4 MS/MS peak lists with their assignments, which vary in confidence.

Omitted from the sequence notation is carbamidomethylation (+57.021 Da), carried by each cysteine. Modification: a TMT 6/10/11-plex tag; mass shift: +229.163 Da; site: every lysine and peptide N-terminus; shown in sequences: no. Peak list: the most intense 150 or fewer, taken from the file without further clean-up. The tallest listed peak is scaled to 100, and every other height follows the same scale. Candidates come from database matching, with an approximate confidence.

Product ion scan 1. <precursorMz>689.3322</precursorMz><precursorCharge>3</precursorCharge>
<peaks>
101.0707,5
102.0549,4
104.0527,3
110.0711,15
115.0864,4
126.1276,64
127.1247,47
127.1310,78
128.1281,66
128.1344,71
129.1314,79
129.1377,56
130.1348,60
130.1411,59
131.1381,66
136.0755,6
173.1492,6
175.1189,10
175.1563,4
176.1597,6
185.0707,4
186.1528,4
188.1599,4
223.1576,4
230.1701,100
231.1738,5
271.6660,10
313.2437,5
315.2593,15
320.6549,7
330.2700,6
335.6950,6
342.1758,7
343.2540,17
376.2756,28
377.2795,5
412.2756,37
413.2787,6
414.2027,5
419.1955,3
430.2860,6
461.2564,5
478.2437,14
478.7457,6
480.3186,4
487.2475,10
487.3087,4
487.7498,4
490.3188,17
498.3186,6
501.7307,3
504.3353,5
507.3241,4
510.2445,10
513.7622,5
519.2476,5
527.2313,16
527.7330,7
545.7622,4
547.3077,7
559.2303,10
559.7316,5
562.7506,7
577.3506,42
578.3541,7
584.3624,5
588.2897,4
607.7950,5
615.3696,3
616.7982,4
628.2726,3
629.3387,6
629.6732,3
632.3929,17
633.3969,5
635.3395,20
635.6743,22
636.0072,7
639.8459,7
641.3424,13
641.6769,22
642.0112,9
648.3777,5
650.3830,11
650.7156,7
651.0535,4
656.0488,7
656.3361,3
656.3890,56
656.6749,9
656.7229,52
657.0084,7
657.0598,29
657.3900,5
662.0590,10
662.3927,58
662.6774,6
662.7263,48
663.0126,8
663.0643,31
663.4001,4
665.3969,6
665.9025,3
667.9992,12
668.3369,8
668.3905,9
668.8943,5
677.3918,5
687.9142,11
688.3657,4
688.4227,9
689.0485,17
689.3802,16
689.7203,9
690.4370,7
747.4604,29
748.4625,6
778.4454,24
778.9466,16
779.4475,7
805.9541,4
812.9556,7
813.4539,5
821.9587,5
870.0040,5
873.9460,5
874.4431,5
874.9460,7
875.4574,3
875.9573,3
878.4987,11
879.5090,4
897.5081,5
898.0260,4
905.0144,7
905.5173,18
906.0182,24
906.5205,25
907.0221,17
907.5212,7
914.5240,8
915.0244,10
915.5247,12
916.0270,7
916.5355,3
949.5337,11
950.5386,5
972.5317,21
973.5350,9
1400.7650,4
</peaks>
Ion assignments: [(376.2756, "y1"), (490.3188, "y2"), (577.3506, "y3"), (747.4604, "y5"), (878.4987, "y6"), (949.5337, "y7"), (320.6549, "b3++"), (559.2303, "b7++"), (271.6660, "b3-H3PO4++"), (335.6950, "b4-H3PO4++"), (419.1955, "b5-H2O++"), (510.2445, "b7-H3PO4++"), (545.7622, "b8-H3PO4++"), (656.6749, "parent-H3PO4+++"), (667.9992, "parent-CH4SO+++"), (101.0707, "immonium Q"), (104.0527, "immonium M"), (230.1701, "intact tag"), (126.1276, "reporter ion"), (127.1247, "reporter ion"), (127.1310, "reporter ion"), (128.1281, "reporter ion"), (128.1344, "reporter ion"), (129.1314, "reporter ion"), (129.1377, "reporter ion"), (130.1348, "reporter ion"), (130.1411, "reporter ion"), (131.1381, "reporter ion"), (231.1738, "intact tag isotope"), (377.2795, "y1 isotope"), (559.7316, "b7++ isotope"), (578.3541, "y3 isotope"), (657.0084, "parent-H3PO4+++ isotope"), (668.3369, "parent-CH4SO+++ isotope"), (748.4625, "y5 isotope"), (879.5090, "y6 isotope"), (950.5386, "y7 isotope")]
Leading candidate: SRS(ph)QSM(ox)DAMGLSNK (medium); or S(ph)RSQSM(ox)DAMGLSNK (very low)
Positional isomers that this scan does not fully resolve.
Protein's organism: Rattus norvegicus; Measured neutral mass: 2064.975 Da

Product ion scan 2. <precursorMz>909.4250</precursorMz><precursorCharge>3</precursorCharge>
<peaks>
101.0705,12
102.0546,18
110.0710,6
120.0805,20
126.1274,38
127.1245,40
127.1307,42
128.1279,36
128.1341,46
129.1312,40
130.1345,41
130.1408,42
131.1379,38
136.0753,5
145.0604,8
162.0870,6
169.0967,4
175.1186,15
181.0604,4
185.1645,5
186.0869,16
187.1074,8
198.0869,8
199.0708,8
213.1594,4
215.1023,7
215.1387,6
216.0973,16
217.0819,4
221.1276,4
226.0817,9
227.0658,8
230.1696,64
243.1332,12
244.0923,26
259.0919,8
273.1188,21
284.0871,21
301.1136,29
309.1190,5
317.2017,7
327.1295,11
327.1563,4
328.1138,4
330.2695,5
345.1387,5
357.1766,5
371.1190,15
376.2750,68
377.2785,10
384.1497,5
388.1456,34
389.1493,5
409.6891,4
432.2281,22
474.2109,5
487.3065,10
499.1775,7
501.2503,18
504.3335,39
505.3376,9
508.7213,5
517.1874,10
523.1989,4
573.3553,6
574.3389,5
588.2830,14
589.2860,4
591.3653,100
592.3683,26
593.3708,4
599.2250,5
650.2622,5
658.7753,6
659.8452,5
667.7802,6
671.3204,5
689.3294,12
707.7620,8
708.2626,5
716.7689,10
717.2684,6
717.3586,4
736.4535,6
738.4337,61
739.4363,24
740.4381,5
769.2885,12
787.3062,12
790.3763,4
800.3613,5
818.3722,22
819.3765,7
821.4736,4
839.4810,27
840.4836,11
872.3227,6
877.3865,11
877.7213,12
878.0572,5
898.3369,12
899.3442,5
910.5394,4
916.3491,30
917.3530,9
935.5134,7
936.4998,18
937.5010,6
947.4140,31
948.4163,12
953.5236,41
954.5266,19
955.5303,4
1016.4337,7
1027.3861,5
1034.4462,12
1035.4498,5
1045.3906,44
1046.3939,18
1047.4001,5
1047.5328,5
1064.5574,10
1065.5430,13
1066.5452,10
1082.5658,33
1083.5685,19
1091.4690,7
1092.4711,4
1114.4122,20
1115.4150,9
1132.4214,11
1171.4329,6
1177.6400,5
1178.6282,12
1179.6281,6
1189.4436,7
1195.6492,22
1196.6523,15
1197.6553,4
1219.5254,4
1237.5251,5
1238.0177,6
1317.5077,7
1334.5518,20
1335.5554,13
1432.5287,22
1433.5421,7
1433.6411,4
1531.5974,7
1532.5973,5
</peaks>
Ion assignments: [(376.2750, "y1"), (504.3335, "y2"), (591.3653, "y3"), (738.4337, "y4"), (839.4810, "y5"), (953.5236, "y6"), (1082.5658, "y7"), (1195.6492, "y8"), (317.2017, "b1"), (432.2281, "b2"), (599.2250, "b3"), (787.3062, "b5"), (916.3491, "b6"), (1045.3906, "b7"), (1132.4214, "b8"), (1189.4436, "b9"), (1317.5077, "b10"), (1432.5287, "b11"), (1531.5974, "b12"), (487.3065, "y2-NH3"), (573.3553, "y3-H2O"), (574.3389, "y3-NH3"), (821.4736, "y5-H2O"), (935.5134, "y6-H2O"), (936.4998, "y6-NH3"), (1064.5574, "y7-H2O"), (1065.5430, "y7-NH3"), (1177.6400, "y8-H2O"), (1178.6282, "y8-NH3"), (501.2503, "b3-H3PO4"), (588.2830, "b4-H3PO4"), (689.3294, "b5-H3PO4"), (769.2885, "b5-H2O"), (818.3722, "b6-H3PO4"), (898.3369, "b6-H2O"), (947.4140, "b7-H3PO4"), (1027.3861, "b7-H2O"), (1034.4462, "b8-H3PO4"), (1114.4122, "b8-H2O"), (1091.4690, "b9-H3PO4"), (1171.4329, "b9-H2O"), (1219.5254, "b10-H3PO4"), (1334.5518, "b11-H3PO4"), (145.0604, "internal-SG"), (185.1645, "internal-VL-CO"), (186.0869, "internal-GQ"), (187.1074, "internal-DV-CO"), (198.0869, "internal-NT-H2O"), (199.0708, "internal-ES-H2O"), (213.1594, "internal-VL"), (215.1023, "internal-DV"), (215.1387, "internal-LE-CO"), (216.0973, "internal-NT"), (217.0819, "internal-ES"), (243.1332, "internal-LE"), (244.0923, "internal-QD"), (259.0919, "internal-EE"), (273.1188, "internal-SGQ"), (301.1136, "internal-GQD"), (327.1295, "internal-ENT-H2O"), (345.1387, "internal-ENT"), (357.1766, "internal-LEN"), (388.1456, "internal-SGQD"), (101.0705, "immonium Q"), (102.0546, "immonium E"), (120.0805, "immonium F"), (230.1696, "intact tag"), (126.1274, "reporter ion"), (127.1245, "reporter ion"), (127.1307, "reporter ion"), (128.1279, "reporter ion"), (128.1341, "reporter ion"), (129.1312, "reporter ion"), (130.1345, "reporter ion"), (130.1408, "reporter ion"), (131.1379, "reporter ion"), (377.2785, "y1 isotope"), (389.1493, "internal-SGQD isotope"), (505.3376, "y2 isotope"), (589.2860, "b4-H3PO4 isotope"), (592.3683, "y3 isotope"), (593.3708, "y3 2nd isotope"), (739.4363, "y4 isotope"), (740.4381, "y4 2nd isotope"), (819.3765, "b6-H3PO4 isotope"), (840.4836, "y5 isotope"), (899.3442, "b6-H2O isotope"), (917.3530, "b6 isotope"), (937.5010, "y6-NH3 isotope"), (948.4163, "b7-H3PO4 isotope"), (954.5266, "y6 isotope"), (955.5303, "y6 2nd isotope"), (1035.4498, "b8-H3PO4 isotope"), (1046.3939, "b7 isotope"), (1047.4001, "b7 2nd isotope"), (1066.5452, "y7-NH3 isotope"), (1083.5685, "y7 isotope"), (1092.4711, "b9-H3PO4 isotope"), (1115.4150, "b8-H2O isotope"), (1179.6281, "y8-NH3 isotope"), (1196.6523, "y8 isotope"), (1197.6553, "y8 2nd isotope"), (1335.5554, "b11-H3PO4 isotope"), (1433.5421, "b11 isotope"), (1532.5973, "b12 isotope")]
Leading candidate: SDS(ph)STEESGQDVLENTFSQK (high)
Matched intensity: 86%; Bond coverage: 18 of 19; Protein's organism: Rattus norvegicus; Measured neutral mass: 2725.253 Da

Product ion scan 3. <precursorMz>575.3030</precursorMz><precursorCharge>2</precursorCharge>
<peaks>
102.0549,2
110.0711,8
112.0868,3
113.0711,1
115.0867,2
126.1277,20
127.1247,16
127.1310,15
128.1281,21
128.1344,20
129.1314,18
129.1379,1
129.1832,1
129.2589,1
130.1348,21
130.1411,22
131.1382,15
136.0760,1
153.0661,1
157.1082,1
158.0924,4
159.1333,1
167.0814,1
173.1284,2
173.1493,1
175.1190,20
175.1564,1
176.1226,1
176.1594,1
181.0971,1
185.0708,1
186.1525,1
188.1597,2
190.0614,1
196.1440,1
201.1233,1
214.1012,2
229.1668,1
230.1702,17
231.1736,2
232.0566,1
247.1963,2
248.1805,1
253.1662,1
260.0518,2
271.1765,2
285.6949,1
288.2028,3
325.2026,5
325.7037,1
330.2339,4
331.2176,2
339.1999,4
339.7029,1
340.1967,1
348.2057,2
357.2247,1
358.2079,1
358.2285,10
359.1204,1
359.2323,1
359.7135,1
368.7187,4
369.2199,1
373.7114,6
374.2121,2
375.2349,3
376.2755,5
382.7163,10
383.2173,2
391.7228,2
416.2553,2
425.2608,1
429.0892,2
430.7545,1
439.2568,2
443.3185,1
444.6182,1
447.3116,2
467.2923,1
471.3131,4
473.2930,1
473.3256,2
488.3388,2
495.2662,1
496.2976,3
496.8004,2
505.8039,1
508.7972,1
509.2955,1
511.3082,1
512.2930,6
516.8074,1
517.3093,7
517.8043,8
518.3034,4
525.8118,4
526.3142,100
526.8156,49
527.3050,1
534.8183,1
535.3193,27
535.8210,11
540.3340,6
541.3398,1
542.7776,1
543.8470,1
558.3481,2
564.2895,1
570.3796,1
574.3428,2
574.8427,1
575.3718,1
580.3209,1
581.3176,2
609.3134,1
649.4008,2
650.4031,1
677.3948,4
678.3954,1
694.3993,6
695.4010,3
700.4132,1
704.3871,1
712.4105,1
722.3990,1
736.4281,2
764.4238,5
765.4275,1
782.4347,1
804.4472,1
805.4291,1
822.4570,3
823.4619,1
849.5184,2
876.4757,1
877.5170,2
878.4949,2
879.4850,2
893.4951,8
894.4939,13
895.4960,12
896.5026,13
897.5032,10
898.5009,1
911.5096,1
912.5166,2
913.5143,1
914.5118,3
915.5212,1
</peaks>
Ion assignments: [(175.1190, "y1"), (288.2028, "y2"), (375.2349, "y3"), (512.2930, "y4"), (358.2285, "b1"), (471.3131, "b2"), (157.1082, "y1-H2O"), (158.0924, "y1-NH3"), (271.1765, "y2-NH3"), (357.2247, "y3-H2O"), (358.2079, "y3-NH3"), (495.2662, "y4-NH3"), (581.3176, "y5-H3PO4"), (694.3993, "y6-H3PO4"), (540.3340, "b3-H3PO4"), (677.3948, "b4-H3PO4"), (339.1999, "b4-H3PO4++"), (764.4238, "b5-H3PO4"), (382.7163, "b5-H3PO4++"), (877.5170, "b6-H3PO4"), (439.2568, "b6-H3PO4++"), (330.2339, "a1"), (443.3185, "a2"), (526.3142, "parent-H3PO4++"), (173.1284, "internal-SL-CO"), (201.1233, "internal-SL"), (110.0711, "immonium H"), (112.0868, "immonium R-NH3"), (230.1702, "intact tag"), (126.1277, "reporter ion"), (127.1247, "reporter ion"), (127.1310, "reporter ion"), (128.1281, "reporter ion"), (128.1344, "reporter ion"), (129.1314, "reporter ion"), (129.1379, "reporter ion"), (130.1348, "reporter ion"), (130.1411, "reporter ion"), (131.1382, "reporter ion"), (176.1226, "y1 isotope"), (231.1736, "intact tag isotope"), (339.7029, "b4-H3PO4++ isotope"), (359.2323, "b1 isotope"), (383.2173, "b5-H3PO4++ isotope"), (526.8156, "parent-H3PO4++ isotope"), (541.3398, "b3-H3PO4 isotope"), (678.3954, "b4-H3PO4 isotope"), (695.4010, "y6-H3PO4 isotope"), (765.4275, "b5-H3PO4 isotope")]
Leading candidate: QLS(ph)HSLR (high)
Matched intensity: 65%; Bond coverage: 6 of 6; Measured neutral mass: 1148.591 Da

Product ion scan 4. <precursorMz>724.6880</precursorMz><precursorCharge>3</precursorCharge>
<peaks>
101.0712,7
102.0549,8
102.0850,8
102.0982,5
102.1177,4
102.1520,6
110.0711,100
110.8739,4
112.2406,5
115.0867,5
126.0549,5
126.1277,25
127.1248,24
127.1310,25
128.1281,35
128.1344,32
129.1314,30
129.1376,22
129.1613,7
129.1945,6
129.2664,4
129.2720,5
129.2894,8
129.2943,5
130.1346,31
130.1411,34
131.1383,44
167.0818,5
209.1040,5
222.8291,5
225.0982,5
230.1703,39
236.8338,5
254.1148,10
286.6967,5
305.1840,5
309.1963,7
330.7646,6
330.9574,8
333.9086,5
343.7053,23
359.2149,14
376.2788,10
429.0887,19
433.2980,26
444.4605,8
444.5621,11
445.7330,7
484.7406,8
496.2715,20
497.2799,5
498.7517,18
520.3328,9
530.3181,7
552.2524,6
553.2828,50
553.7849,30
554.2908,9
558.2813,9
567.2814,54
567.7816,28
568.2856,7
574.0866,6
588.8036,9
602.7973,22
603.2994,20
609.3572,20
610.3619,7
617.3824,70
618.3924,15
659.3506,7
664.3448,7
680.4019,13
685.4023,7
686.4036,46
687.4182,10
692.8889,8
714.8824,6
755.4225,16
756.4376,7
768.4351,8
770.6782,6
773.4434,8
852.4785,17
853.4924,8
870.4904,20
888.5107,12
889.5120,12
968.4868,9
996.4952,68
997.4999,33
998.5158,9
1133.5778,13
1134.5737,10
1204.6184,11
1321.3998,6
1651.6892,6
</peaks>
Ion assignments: [(376.2788, "y1"), (433.2980, "y2"), (520.3328, "y3"), (617.3824, "y4"), (309.1963, "y4++"), (484.7406, "y7++"), (359.2149, "b1"), (496.2715, "b2"), (609.3572, "b3"), (305.1840, "b3++"), (680.4019, "b4"), (996.4952, "b8"), (498.7517, "b8++"), (1133.5778, "b9"), (567.2814, "b9++"), (602.7973, "b10++"), (686.4036, "y5-H3PO4"), (343.7053, "y5-H3PO4++"), (773.4434, "y6-H3PO4"), (870.4904, "y7-H3PO4"), (558.2813, "b9-H2O++"), (209.1040, "internal-HA"), (102.0549, "immonium E"), (110.0711, "immonium H"), (230.1703, "intact tag"), (126.1277, "reporter ion"), (127.1248, "reporter ion"), (127.1310, "reporter ion"), (128.1281, "reporter ion"), (128.1344, "reporter ion"), (129.1314, "reporter ion"), (129.1376, "reporter ion"), (130.1346, "reporter ion"), (130.1411, "reporter ion"), (131.1383, "reporter ion"), (567.7816, "b9++ isotope"), (568.2856, "b9++ 2nd isotope"), (603.2994, "b10++ isotope"), (610.3619, "b3 isotope"), (997.4999, "b8 isotope"), (1134.5737, "b9 isotope")]
Leading candidate: EHLASGGDHAPSS(ph)PSGK (fairly high); or EHLASGGDHAPS(ph)SPSGK (very low)
Positional isomers that this scan does not fully resolve.
Matched intensity: 68%; Bond coverage: 11 of 16; Protein's organism: Rattus norvegicus; Measured neutral mass: 2171.042 Da

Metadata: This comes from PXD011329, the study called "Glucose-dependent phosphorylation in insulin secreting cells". This sample is of Rattus norvegicus origin. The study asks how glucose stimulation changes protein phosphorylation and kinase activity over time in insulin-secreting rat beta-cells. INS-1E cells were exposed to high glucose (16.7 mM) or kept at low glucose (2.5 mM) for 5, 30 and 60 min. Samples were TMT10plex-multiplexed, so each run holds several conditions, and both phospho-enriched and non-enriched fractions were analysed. The digest was prepared with trypsin. Measurements were performed with LTQ Orbitrap Elite as the instrument.